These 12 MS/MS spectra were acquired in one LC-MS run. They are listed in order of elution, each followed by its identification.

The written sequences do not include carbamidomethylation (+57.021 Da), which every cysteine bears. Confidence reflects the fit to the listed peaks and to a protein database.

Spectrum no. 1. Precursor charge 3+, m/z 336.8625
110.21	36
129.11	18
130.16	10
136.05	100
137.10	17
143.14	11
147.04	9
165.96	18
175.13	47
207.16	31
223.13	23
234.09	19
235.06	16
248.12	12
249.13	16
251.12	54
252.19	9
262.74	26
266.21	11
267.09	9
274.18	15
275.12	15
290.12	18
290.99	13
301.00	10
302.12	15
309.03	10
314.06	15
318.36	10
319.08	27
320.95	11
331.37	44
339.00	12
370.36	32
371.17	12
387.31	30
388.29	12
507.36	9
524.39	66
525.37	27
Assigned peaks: 175.13 is y1 +R | 274.18 is y2 +V | 387.31 is y3 +L | 524.39 is y4 +H | 262.74 is y4²⁺ | 331.37 is y5²⁺ +H | 207.16 is a2 | 110.21 is imm(H) | 136.05 is imm(Y) | 525.37 is y4 M+1
Candidate peptides: {"AYLHHLVR": "99%"}
Intensity explained: 47%

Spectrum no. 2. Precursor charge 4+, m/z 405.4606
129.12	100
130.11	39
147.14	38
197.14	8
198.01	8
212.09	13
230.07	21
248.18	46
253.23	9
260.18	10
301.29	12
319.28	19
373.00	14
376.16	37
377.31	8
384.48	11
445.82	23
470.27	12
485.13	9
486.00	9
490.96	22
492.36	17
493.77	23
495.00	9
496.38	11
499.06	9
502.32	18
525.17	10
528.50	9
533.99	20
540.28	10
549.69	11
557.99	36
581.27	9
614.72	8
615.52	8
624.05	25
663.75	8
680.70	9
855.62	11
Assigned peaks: 147.14 is y1 +K | 248.18 is y2 +T | 319.28 is y3 +A | 376.16 is y4 +G | 253.23 is y5²⁺ +E | 445.82 is y8²⁺ +RDN | 502.32 is y9²⁺ +I | 624.05 is y11²⁺ +NE | 680.70 is y12²⁺ +L | 260.18 is b2 +MK | 557.99 is b9²⁺ | 129.12 is y1-H2O | 470.27 is b4-NH3 | 377.31 is y4 M+1
Candidate peptides: {"MKLNEIRDNEGATK": "99%"}
Intensity explained: 54%

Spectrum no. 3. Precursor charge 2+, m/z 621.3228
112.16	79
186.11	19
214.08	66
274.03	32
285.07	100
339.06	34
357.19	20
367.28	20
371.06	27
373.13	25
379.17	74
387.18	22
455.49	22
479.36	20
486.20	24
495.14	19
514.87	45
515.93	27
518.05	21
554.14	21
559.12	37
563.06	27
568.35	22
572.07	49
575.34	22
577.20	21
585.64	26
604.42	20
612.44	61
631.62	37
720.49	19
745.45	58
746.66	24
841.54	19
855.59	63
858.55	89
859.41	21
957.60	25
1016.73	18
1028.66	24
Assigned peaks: 379.17 is y3 +GFR | 631.62 is y5 +HD | 745.45 is y6 +N | 373.13 is y6²⁺ | 858.55 is y7 +I | 957.60 is y8 +V | 1028.66 is y9 +A | 514.87 is y9²⁺ | 572.07 is y10²⁺ +N | 214.08 is b2 +VN | 285.07 is b3 +A | 841.54 is y7-NH3 | 563.06 is y10-H2O²⁺ | 367.28 is b4-NH3 | 186.11 is a2 | 720.49 is a7 | 479.36 is b5-H2O or y8²⁺ | 612.44 is parent-H2O²⁺ | 859.41 is y7 M+1
Candidate peptides: {"VNAVINHDGFR": "99%"}
Intensity explained: 57%

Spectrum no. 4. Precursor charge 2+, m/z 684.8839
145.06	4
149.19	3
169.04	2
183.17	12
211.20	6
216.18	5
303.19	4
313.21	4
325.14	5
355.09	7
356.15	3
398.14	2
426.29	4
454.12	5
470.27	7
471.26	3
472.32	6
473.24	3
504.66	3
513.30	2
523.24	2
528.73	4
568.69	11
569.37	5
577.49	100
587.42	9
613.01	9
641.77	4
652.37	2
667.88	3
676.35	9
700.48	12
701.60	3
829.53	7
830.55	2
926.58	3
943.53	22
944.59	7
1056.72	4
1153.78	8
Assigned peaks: 303.19 is y2 +RK | 587.42 is y5 +NAV | 700.48 is y6 +I | 829.53 is y7 +E | 943.53 is y8 +N | 472.32 is y8²⁺ | 1056.72 is y9 +I | 1153.78 is y10 +P | 577.49 is y10²⁺ | 613.01 is y11²⁺ +A | 145.06 is b2 +SG | 216.18 is b3 +A | 313.21 is b4 +P | 426.29 is b5 +I | 569.37 is y5-H2O | 926.58 is y8-NH3 | 523.24 is b6-NH3 | 652.37 is b7-NH3 | 701.60 is y6 M+1 | 830.55 is y7 M+1 | 944.59 is y8 M+1
Candidate peptides: {"SGAPINEINAVRK": "99%"}
Intensity explained: 71%

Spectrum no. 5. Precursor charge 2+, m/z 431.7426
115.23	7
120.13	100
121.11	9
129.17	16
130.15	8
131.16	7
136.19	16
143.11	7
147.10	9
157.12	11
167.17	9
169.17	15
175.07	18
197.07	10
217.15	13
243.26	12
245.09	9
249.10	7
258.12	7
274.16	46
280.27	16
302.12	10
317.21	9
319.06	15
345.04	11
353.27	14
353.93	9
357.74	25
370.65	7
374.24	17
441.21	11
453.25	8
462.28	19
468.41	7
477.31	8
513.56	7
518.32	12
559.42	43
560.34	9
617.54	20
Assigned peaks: 175.07 is y1 +R | 274.16 is y2 +V | 462.28 is y4 +ST | 559.42 is y5 +P | 280.27 is y5²⁺ | 353.93 is y6²⁺ +F | 157.12 is b2 +VG | 129.17 is a2 | 120.13 is imm(F) | 560.34 is y5 M+1
Candidate peptides: {"VGFPSTVR": "98%"}
Intensity explained: 46%

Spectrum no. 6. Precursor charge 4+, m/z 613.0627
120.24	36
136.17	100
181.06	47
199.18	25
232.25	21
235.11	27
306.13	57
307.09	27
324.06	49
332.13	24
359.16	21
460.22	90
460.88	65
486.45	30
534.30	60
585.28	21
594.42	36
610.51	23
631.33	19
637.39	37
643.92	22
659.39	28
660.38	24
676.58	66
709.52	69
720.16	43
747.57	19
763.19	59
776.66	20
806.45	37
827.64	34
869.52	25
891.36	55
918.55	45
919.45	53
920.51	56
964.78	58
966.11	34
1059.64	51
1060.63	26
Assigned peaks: 534.30 is y5 | 1059.64 is y10 | 776.66 is y14²⁺ | 891.36 is y16²⁺ +QT | 964.78 is y17²⁺ +F | 676.58 is y18³⁺ +V | 709.52 is y19³⁺ +V | 324.06 is b2 +YC | 332.13 is y3-NH3 | 585.28 is y11-H2O²⁺ | 306.13 is b2-H2O | 594.42 is y11²⁺ or y16³⁺ | 720.16 is y13²⁺ or y7 | 120.24 is imm(F) | 136.17 is imm(Y) | 1060.63 is y10 M+1
Candidate peptides: {"YCVVFQTLNHKPELSVNASRS": "99%"}
Intensity explained: 47%

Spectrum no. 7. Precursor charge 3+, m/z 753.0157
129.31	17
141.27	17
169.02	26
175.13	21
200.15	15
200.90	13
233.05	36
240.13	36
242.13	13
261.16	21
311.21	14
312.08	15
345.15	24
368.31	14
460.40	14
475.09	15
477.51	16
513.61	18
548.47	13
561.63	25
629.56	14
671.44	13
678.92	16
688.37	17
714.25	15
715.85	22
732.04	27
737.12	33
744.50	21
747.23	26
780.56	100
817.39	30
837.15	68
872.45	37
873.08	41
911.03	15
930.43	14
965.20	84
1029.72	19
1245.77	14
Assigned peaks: 175.13 is y1 +R | 737.12 is y11²⁺ | 780.56 is y12²⁺ +S | 837.15 is y13²⁺ +I | 872.45 is y14²⁺ +A | 965.20 is y16²⁺ +GQ | 1029.72 is y17²⁺ +E | 129.31 is b2 +AG | 200.15 is b3 +A | 311.21 is b4-H2O | 747.23 is parent-H2O³⁺
Candidate peptides: {"AGAEGQAISFCNDEERAYLR": "90%"}
Intensity explained: 43%

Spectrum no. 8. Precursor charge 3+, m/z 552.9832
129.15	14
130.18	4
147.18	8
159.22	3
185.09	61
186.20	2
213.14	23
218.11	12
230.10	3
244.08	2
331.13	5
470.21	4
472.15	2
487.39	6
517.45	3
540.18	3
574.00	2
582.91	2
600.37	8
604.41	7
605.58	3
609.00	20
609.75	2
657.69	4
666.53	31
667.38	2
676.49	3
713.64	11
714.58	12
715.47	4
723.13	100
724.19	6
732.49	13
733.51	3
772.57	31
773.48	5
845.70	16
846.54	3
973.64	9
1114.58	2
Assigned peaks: 147.18 is y1 +K | 218.11 is y2 +A | 331.13 is y3 +L | 517.45 is y4 +W | 604.41 is y5 +S | 732.49 is y6 +Q | 845.70 is y7 +I | 973.64 is y8 +K | 487.39 is y8²⁺ | 609.00 is y10²⁺ +NE | 666.53 is y11²⁺ +D | 723.13 is y12²⁺ +L | 772.57 is y13²⁺ +V | 213.14 is b2 +IV | 129.15 is y1-H2O | 185.09 is a2 | 159.22 is imm(W) | 605.58 is y5 M+1 | 733.51 is y6 M+1 | 846.54 is y7 M+1
Candidate peptides: {"IVLDNEKIQSWLAK": "99%"}
Intensity explained: 82%

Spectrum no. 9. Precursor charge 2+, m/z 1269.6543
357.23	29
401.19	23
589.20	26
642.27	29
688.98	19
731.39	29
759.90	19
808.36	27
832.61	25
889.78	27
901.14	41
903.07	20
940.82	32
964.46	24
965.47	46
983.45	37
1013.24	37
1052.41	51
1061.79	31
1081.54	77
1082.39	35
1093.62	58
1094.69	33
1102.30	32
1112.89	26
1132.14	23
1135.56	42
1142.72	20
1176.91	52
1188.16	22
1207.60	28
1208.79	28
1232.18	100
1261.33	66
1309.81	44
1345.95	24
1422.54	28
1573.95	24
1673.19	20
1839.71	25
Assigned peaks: 731.39 is y7 | 1573.95 is y16 | 1673.19 is y17 +V | 901.14 is y18²⁺ +K | 1176.91 is y23²⁺ | 965.47 is b9 | 1052.41 is b10 +S | 1309.81 is b13 +AAD | 983.45 is b20²⁺
Candidate peptides: {"SVSEYGDKVSAADKGAIESAITALR": "90%"}
Intensity explained: 25%

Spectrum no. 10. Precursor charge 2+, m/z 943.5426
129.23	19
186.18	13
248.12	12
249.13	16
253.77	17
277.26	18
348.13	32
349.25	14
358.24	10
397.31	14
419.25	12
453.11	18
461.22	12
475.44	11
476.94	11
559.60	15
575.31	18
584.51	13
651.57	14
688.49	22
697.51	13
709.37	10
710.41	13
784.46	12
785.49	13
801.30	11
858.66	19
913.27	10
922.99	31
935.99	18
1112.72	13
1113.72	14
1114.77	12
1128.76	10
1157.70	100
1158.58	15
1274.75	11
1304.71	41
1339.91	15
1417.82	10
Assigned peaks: 248.12 is y2 +TK | 1112.72 is y11 | 277.26 is b2 +YL | 348.13 is b3 +A | 461.22 is b4 +L | 129.23 is y1-H2O | 249.13 is a2
Candidate peptides: {"YLALANQGGTNPVILLTK": "90%"}
Intensity explained: 17%

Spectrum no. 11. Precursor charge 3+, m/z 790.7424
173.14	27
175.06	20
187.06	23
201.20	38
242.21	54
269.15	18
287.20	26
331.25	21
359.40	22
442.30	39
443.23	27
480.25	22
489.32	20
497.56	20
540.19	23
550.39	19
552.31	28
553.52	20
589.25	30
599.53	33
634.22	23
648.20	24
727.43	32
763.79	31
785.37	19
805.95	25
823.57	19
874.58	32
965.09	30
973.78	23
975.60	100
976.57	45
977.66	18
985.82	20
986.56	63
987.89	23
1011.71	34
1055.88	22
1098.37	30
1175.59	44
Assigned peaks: 175.06 is y1 +R | 599.53 is y4 +NYF | 727.43 is y5 +Q | 874.58 is y6 +F | 975.60 is y7 +T | 1175.59 is y9 +SI | 965.09 is y16²⁺ | 201.20 is b2 +VT | 442.30 is b4 +IQ | 1011.71 is b9 | 1098.37 is b19²⁺ | 173.14 is a2 | 976.57 is y7 M+1
Candidate peptides: {"VTIQPENQTLASITFQNYFR": "90%"}
Intensity explained: 43%

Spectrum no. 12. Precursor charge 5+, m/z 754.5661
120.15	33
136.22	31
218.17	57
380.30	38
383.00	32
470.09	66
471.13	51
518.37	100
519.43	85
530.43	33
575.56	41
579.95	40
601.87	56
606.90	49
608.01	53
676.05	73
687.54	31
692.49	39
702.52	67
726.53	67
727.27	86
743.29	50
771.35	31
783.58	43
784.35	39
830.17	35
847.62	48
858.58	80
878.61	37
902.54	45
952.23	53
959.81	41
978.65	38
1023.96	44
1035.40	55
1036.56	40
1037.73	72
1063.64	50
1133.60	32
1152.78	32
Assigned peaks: 218.17 is y2 +AK | 1035.40 is y9 | 518.37 is y9²⁺ | 726.53 is y13²⁺ | 380.30 is b3 +TDY | 702.52 is b12²⁺ | 902.54 is b16²⁺ | 952.23 is b17²⁺ +V | 1037.73 is b19²⁺ +NG | 136.22 is imm(Y) | 1036.56 is y9 M+1
Candidate peptides: {"TDYVEKPEEAKLIESAVNGMLTSLDPHSSYMDAK": "90%"}
Intensity explained: 31%

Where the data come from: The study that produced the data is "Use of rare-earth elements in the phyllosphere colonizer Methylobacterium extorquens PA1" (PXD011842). Origin (species): Methylorubrum extorquens PA1. The sample: strain: PA1; material: bacterial cells. Protease: trypsin. The instrument in this experiment was Orbitrap Fusion; ions were fragmented by HCD. Fragments were measured at unit resolution, so match them within 0.5 m/z.